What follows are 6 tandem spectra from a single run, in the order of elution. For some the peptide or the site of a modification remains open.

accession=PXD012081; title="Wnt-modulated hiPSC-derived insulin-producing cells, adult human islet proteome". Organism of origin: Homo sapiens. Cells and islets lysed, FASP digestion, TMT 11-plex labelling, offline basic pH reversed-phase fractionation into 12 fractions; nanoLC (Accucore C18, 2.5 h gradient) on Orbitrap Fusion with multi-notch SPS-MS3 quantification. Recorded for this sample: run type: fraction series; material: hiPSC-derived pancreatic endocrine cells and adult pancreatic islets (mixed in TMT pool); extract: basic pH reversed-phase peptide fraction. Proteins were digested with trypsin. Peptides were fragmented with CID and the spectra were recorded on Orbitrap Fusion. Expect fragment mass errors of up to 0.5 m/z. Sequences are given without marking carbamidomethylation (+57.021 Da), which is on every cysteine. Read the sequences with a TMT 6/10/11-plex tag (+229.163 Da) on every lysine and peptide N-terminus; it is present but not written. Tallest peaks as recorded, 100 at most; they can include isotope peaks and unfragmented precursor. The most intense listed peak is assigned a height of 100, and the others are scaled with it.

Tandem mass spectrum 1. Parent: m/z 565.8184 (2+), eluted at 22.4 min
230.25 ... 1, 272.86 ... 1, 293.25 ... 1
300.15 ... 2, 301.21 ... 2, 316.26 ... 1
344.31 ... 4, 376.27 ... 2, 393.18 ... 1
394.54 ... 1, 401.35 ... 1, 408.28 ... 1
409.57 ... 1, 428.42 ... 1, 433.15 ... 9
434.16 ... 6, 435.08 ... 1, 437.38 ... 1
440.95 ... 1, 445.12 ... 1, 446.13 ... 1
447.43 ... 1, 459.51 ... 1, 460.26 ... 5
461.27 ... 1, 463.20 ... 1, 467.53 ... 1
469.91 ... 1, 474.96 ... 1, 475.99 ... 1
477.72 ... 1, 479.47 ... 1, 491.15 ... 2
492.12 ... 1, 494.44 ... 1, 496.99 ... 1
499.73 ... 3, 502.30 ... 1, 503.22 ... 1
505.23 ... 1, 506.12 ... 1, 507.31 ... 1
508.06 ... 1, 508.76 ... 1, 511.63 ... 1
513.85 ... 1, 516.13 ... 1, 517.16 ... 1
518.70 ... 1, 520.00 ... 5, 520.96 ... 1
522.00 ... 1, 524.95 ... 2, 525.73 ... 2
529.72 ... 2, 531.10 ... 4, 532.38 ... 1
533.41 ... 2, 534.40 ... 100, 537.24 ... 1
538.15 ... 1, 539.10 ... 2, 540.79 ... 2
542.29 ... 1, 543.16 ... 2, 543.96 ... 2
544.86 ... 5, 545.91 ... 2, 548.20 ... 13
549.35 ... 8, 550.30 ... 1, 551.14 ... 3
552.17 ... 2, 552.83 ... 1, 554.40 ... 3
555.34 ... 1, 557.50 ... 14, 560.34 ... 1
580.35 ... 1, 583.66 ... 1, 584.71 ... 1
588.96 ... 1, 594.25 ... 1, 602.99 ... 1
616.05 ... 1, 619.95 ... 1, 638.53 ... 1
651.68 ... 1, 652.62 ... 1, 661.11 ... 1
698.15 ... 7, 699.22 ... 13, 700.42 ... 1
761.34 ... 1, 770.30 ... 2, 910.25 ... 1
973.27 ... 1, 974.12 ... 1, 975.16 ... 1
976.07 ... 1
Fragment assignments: no assignments
Call: none found

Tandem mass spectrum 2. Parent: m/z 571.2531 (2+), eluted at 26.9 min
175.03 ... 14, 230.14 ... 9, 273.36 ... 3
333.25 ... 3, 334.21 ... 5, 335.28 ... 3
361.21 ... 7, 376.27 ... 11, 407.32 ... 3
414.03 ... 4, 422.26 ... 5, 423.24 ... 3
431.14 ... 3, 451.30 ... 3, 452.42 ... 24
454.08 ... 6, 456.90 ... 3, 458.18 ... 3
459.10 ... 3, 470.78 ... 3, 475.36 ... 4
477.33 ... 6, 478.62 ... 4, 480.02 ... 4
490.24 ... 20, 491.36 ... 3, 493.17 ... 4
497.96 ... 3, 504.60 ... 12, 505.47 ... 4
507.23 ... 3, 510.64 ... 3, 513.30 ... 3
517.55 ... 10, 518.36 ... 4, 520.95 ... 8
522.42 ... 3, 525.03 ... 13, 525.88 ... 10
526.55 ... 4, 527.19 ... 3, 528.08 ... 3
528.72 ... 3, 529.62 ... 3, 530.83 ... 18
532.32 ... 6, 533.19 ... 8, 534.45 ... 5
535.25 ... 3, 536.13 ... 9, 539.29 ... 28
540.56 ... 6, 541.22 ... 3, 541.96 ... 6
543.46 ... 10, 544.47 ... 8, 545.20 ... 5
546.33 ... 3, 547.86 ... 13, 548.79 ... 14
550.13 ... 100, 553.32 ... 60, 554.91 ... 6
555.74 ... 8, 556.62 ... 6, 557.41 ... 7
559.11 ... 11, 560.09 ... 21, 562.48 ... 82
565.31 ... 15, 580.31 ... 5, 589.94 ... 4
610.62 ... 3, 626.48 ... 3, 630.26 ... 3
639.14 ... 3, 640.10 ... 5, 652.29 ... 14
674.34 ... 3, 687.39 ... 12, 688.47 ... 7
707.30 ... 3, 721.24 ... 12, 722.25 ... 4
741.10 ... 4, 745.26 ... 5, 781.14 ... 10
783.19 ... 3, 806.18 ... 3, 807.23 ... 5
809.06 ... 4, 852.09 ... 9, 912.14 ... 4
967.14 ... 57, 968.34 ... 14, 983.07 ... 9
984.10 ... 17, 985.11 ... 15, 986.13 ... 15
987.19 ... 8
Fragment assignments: 562.48 = p-H2O 2+; 967.14 = b6; 490.24 = b2; 652.29 = y5; 175.03 = y1; 968.34 = b6 M+1; 721.24 = b4; 781.14 = y6; 852.09 = b5; 533.19 = a3; 361.21 = b1; 722.25 = b4 M+1; 491.36 = b2 M+1
Call: MEACMDR (low, 45%)

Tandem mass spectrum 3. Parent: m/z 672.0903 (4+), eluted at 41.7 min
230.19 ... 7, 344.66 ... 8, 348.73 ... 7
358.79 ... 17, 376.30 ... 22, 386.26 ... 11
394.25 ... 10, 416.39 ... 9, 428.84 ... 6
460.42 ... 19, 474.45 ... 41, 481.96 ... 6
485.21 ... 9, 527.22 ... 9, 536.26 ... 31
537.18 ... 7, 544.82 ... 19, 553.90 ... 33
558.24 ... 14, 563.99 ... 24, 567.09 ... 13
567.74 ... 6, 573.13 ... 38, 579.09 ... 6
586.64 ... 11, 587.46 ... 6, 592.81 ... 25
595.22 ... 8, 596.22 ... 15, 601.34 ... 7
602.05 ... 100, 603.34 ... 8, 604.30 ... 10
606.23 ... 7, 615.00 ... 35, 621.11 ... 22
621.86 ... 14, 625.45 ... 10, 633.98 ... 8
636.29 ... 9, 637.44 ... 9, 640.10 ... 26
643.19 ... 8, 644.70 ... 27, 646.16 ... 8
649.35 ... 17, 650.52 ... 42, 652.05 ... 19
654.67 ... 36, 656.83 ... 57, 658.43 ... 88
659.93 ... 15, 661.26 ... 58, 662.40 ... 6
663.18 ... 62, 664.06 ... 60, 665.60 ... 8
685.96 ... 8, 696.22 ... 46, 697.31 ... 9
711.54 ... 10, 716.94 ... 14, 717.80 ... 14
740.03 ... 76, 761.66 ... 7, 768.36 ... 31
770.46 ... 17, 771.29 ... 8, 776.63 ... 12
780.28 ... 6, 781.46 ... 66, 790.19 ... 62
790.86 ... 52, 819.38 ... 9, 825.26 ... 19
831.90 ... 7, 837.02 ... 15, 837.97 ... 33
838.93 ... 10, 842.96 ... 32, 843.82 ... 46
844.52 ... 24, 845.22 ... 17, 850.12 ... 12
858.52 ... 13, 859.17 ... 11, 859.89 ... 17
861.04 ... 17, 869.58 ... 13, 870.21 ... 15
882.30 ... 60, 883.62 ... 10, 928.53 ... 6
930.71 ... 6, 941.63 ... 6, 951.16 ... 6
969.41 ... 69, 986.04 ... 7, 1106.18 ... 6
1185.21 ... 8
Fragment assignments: no assignments
Call: unassigned

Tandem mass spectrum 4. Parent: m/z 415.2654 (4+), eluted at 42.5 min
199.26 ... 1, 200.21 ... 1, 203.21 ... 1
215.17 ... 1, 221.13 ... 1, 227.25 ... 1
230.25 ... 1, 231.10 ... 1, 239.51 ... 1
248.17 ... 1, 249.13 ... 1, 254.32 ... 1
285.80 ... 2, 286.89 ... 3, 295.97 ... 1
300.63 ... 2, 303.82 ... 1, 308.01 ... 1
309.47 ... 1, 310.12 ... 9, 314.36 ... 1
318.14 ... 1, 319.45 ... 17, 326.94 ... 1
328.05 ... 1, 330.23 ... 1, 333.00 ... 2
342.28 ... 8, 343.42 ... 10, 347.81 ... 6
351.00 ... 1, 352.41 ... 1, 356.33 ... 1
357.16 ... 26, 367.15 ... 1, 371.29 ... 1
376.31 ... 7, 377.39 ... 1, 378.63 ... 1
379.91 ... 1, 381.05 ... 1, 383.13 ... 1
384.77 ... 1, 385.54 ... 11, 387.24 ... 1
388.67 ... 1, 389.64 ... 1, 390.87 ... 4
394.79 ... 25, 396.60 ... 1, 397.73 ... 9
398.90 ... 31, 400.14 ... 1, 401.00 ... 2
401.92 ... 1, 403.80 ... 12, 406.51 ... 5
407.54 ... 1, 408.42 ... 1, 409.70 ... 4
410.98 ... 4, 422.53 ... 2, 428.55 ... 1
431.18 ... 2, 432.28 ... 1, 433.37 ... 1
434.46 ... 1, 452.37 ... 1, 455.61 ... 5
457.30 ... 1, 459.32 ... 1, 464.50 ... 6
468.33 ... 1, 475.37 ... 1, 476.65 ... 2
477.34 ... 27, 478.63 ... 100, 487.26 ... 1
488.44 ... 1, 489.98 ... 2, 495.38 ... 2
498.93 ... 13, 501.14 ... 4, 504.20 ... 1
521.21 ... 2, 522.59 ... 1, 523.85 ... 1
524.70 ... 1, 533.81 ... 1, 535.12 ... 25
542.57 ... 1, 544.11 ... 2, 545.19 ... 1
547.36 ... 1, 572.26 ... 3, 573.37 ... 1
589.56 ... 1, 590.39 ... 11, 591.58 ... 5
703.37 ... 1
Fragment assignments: 478.63 = b4 2+; 477.34 = y2; 357.16 = b5 3+; 394.79 = b6 3+; 535.12 = b5 2+; 319.45 = b4 3+; 590.39 = y3; 343.42 = y4-H2O 2+; 376.31 = y1; 377.39 = y1 M+1
Call: KCAHILTK (medium, 75%)

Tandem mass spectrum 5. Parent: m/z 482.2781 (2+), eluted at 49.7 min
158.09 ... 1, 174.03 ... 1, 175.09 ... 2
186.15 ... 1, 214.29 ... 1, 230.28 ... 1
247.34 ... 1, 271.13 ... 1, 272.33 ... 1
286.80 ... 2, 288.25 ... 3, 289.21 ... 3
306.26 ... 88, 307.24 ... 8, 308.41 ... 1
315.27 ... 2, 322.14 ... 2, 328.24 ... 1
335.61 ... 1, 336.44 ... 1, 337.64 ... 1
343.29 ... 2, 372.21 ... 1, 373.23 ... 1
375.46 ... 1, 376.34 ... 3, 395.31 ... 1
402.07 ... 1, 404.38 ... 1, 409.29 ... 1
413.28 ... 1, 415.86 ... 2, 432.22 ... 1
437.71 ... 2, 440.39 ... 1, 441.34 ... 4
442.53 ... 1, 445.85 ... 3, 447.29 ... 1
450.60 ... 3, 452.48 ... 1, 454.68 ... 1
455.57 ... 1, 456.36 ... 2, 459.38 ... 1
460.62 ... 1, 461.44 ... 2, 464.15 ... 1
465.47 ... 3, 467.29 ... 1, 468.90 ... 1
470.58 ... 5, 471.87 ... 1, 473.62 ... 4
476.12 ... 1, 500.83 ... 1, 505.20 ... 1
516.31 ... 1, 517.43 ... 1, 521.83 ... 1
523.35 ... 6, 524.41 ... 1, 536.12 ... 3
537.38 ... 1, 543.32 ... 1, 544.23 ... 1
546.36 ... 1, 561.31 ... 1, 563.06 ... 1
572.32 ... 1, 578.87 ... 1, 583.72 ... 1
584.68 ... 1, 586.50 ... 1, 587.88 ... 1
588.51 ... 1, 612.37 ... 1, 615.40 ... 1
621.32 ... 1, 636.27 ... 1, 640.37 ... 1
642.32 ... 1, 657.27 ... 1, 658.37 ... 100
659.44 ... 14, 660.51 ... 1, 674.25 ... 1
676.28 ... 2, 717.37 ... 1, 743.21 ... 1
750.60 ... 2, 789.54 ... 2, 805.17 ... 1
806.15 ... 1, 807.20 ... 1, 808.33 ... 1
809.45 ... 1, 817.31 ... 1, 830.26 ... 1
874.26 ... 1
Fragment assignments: no assignments
Call: no reliable match

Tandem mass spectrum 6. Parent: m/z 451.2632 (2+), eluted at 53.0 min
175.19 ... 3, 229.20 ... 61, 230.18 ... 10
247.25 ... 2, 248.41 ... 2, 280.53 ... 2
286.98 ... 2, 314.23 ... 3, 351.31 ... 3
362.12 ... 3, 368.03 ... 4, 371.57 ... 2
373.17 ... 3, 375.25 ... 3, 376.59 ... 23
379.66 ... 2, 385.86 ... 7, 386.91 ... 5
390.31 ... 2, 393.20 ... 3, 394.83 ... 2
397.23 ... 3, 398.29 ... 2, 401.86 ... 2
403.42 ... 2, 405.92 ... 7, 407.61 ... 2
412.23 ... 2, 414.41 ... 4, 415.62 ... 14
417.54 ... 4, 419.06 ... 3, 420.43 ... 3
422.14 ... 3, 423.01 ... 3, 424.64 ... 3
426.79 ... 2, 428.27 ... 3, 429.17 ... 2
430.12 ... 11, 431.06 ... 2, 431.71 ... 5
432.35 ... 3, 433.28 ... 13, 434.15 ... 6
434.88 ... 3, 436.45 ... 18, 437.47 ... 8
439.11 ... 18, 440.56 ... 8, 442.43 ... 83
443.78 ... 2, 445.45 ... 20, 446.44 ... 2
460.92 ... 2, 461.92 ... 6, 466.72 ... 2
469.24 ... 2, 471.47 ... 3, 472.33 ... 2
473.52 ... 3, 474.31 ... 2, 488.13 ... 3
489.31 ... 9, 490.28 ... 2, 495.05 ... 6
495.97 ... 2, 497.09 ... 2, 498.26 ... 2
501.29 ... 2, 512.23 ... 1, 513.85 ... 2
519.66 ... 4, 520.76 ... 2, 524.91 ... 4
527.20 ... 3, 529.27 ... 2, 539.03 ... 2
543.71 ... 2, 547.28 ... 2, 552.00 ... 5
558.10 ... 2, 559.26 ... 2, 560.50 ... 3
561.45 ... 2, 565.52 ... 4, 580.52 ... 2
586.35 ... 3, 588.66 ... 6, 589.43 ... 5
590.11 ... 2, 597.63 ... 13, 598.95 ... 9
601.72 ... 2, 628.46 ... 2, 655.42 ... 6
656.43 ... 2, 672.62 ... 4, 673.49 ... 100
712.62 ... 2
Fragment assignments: 673.49 = b5; 442.43 = p-H2O 2+; 229.20 = y2; 430.12 = b2; 655.42 = b5-H2O; 586.35 = b4; 373.17 = y4; 529.27 = b3; 656.43 = b5-H2O M+1; 431.06 = b2 M+1
Call: AEVGSPL (low, 40%)